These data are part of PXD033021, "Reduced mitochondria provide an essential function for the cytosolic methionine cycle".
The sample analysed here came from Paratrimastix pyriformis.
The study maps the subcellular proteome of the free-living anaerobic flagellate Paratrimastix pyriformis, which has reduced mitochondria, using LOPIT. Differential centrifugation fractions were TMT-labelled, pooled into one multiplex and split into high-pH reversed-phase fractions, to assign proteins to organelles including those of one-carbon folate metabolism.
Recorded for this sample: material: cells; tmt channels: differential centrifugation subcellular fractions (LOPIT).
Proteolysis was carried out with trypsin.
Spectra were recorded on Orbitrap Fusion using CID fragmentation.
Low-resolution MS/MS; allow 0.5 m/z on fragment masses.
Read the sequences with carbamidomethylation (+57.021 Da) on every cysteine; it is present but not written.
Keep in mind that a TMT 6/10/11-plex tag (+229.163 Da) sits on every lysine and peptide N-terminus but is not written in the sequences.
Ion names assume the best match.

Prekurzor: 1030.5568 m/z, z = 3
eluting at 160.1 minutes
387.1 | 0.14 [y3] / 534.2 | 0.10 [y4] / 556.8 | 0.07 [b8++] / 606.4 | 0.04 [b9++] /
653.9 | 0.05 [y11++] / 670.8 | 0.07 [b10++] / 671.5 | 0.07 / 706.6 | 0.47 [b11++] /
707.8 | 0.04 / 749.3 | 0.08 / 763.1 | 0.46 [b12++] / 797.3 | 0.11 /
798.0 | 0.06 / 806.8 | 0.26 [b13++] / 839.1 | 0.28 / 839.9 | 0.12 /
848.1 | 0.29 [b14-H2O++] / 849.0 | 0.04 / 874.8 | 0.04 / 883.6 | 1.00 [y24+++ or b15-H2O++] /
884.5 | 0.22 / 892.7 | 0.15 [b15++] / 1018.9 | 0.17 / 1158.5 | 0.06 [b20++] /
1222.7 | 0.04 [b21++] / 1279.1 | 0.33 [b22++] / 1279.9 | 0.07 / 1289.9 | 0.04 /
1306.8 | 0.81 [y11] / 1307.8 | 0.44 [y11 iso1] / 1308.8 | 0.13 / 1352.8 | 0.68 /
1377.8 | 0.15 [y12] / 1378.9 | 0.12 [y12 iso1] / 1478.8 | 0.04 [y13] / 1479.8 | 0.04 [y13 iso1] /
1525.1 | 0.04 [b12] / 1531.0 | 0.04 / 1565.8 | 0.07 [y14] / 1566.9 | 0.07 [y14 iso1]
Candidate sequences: {"VLFTHVADVEALSTAPGTYLQLFPDR": "90%"}
Modified residues: only the fixed ones; Chemical formula: C140[13C]4H222N33[15N]O41; Monoisotopic mass: 3088.6436 Da; Share of listed intensity explained: 71%; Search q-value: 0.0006; Neutral mass: 3088.649 Da; Order not shown by the fragments: V1-D8, P16-L20, P24-R26